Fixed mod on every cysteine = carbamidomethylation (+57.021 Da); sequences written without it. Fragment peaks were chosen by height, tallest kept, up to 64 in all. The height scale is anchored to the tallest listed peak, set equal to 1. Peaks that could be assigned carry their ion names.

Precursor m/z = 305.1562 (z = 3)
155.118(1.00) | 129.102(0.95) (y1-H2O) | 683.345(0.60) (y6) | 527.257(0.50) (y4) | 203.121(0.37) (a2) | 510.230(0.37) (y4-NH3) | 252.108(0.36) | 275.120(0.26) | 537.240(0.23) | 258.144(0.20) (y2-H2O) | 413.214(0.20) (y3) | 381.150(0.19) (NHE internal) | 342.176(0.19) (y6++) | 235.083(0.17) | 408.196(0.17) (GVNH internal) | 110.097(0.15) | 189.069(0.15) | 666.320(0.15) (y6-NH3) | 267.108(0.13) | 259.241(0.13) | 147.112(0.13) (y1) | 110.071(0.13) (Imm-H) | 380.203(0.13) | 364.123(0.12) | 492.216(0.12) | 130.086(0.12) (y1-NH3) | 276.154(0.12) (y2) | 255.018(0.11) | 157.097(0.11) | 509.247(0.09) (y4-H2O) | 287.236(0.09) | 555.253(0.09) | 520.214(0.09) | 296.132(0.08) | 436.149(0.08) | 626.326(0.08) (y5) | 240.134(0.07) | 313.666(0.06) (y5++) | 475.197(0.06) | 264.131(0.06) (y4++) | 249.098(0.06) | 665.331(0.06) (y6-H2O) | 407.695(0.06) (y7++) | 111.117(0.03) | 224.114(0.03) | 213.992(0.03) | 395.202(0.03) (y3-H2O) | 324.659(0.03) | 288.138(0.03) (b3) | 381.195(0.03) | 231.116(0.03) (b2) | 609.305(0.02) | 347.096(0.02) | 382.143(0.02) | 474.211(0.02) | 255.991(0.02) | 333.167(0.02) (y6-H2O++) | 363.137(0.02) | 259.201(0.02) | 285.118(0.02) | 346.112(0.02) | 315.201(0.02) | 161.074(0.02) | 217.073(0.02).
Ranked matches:
  VMGVNHEK	0.99
Mass error: -2.1 ppm | Source protein: Glyceraldehyde-3-phosphate dehydrogenase (GAPDH, P04406) | Protein positions: 132-139 | Stretches of unproven order: none

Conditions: Organism: Homo sapiens. The data were collected using HCD fragmentation.